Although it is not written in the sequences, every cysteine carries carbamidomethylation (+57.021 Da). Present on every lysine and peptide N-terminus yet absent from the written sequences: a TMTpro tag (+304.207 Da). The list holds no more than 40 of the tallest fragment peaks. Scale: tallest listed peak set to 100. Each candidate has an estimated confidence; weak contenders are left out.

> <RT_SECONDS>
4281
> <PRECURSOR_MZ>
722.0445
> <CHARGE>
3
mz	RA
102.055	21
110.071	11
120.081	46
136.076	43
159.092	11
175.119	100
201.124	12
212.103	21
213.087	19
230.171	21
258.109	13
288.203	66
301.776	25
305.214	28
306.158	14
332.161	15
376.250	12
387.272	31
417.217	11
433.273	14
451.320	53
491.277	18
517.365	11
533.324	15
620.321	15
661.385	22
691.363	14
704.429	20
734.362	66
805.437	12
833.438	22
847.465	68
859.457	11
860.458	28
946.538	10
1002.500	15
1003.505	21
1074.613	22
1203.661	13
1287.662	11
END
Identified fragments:
y_1 +R: 175.119
y_7: 847.465
y_8 +V: 946.538
y_10 +GA: 1074.613
b_1 +A: 376.250
b_2 +D: 491.277
b_3 +E: 620.321
b_4 +N: 734.362
b_5 +V: 833.438
a_5: 805.437
internal-EGA: 258.109
internal-PAY: 332.161
Imm-E: 102.055
Imm-Y: 136.076
intact tag: 305.214
Top hit: ADENVQEGAVPAYLLDR - firm
Modified residues: only the fixed ones
Theoretical neutral mass: 2163.1133 Da
Precursor mass error: -0.7 ppm
Backbone bonds with an ion: 9 of 16
Observed mass: 2163.112 Da

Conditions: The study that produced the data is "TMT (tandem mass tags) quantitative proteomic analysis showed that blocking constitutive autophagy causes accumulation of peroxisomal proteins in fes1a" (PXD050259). Sample: Arabidopsis thaliana. Recorded for this sample: material: seedlings; medium: MS solid medium. Cleaved with trypsin. How were the spectra acquired? On Q Exactive HF, using HCD.